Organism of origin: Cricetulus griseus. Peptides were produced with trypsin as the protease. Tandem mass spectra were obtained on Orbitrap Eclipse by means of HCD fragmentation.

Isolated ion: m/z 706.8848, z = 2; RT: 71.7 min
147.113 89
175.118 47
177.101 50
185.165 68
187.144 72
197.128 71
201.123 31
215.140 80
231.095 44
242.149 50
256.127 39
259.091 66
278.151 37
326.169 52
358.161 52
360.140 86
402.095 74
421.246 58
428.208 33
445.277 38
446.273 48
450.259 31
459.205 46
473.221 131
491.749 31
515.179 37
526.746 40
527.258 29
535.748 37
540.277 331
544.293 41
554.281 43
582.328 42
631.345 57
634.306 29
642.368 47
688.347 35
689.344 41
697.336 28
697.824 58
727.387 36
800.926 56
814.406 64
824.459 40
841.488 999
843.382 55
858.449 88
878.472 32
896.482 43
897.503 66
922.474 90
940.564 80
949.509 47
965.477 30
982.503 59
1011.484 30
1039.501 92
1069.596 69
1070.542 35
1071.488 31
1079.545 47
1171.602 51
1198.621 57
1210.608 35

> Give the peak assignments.
y1 175.118, y4 446.273, y6 631.345, y8 841.488, y8²⁺ 421.246, y9 940.564, y10 1069.596, y11 1198.621, b2 215.140, b4 473.221, y8-NH3 824.459, b2-H2O 197.128, b3-H2O 326.169, b5-H2O 554.281, b9-H2O 949.509, a2 187.144, int SI 201.123, int TE 231.095, int EE 259.091, int EEV 358.161, int TEE 360.140, int TEEV 459.205

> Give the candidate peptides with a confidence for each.
LTEEVPLGQSIAR
Confidence in the match: fairly confident, 90%
Runners-up: none

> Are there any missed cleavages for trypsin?
There are none.

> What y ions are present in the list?
y1, y4, y6, y8, y9, y10 and y11.

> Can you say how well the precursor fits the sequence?
Using the theoretical m/z of 706.8908, one obtains an error of -8.5 ppm.